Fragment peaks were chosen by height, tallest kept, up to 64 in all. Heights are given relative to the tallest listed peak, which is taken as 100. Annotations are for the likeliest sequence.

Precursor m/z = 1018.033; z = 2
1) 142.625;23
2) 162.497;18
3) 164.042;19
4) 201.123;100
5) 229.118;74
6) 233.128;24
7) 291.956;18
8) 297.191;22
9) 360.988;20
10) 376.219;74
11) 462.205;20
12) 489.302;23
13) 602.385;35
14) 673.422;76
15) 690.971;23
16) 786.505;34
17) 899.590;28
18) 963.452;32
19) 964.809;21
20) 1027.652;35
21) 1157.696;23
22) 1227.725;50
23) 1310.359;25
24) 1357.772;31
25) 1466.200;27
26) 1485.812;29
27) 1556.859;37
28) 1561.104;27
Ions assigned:
376.22,y4
489.30,y5
602.39,y6
673.42,y7
786.51,y8
899.59,y9
1027.65,y10
1227.73,y12
1485.81,y14
1556.86,y15
229.12,b2
201.12,a2
Rank 1: DLYSAEEAEQLIALISAAK
Certainty: 99%
PTMs: none; Formula: C90H147N21O32; Protein: protein O-GlcNAcase (ogal, A0A671TJV9); Position in protein: 68-86; Protein's organism: Sparus aurata; Neutral mass: 2034.051 Da

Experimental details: The sample was sourced from Sparus aurata. The protease here was trypsin. The peptides were measured on Q Exactive.